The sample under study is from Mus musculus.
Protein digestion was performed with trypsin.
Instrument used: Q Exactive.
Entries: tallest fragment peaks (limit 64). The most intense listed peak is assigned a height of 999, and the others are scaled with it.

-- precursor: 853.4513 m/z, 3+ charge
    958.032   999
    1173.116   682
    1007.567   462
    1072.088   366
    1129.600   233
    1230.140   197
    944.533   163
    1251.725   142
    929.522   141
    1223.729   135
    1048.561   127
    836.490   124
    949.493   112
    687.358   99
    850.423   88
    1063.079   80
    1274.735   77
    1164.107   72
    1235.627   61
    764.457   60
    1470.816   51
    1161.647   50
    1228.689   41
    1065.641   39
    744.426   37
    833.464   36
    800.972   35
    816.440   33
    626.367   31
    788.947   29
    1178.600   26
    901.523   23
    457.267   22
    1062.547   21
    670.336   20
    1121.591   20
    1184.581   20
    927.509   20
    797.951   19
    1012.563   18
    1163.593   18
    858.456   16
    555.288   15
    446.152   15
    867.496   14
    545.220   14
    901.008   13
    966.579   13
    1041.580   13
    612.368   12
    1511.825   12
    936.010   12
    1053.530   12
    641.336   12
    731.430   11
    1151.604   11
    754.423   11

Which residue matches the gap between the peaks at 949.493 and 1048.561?
A gap of 99.068 fits valine (V), residue mass 99.068.

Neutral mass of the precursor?
The value is 2557.332 Da, the product of (m/z − 1.00728) and 3.

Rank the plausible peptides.
1. VNSDEVGGEALGRLLVVYPWTQR: 0.99

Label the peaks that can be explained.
{"internal-NSDE": 446.152, "b5": 545.220, "y5-NH3": 670.336, "y5": 687.358, "y12^2": 744.426, "y13^2": 800.972, "y14^2": 836.490, "y6": 850.423, "y15^2": 901.008, "y16^2": 929.522, "y7": 949.493, "y17^2": 958.032, "y18^2": 1007.567, "y8": 1048.561, "y19-H2O^2": 1063.079, "y19^2": 1072.088, "y20^2": 1129.600, "y9": 1161.647, "y21-H2O^2": 1164.107, "y21^2": 1173.116, "y22^2": 1230.140, "y10": 1274.735, "y12-NH3": 1470.816}